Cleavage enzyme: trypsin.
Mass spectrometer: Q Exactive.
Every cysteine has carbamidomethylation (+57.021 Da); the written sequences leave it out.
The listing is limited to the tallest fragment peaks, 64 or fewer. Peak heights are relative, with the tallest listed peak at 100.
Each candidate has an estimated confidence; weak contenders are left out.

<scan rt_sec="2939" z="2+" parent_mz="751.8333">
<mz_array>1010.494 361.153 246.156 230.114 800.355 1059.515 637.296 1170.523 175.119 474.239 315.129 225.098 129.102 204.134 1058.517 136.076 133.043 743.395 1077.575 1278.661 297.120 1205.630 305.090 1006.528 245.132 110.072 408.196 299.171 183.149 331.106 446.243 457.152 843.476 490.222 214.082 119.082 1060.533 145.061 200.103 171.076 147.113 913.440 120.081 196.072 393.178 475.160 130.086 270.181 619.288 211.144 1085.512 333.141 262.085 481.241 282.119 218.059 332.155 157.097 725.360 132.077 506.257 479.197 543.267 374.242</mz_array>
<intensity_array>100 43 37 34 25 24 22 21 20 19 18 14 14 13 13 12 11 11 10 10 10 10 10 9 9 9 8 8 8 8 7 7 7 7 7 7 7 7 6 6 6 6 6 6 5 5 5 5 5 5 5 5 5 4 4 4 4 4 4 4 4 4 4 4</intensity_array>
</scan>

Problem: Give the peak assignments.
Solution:
y1 +R	175.119
y2 +A	246.156
y4 +ED	490.222
y5 +F	637.296
y6 +Y	800.355
y7 +L	913.440
y8 +P	1010.494
y9 +C	1170.523
b2 +GS	145.061
b4 +ST	333.141
y5-H2O	619.288
b3-H2O	214.082
b4-H2O	315.129
b5-H2O	475.160
int PL-CO	183.149
int PL	211.144
int TC	262.085
immonium F	120.081
immonium C(cam)	133.043
immonium Y	136.076

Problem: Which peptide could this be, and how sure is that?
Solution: GSSTCPLYFEDAR
Posterior probability: 0.99
Competing matches: nothing close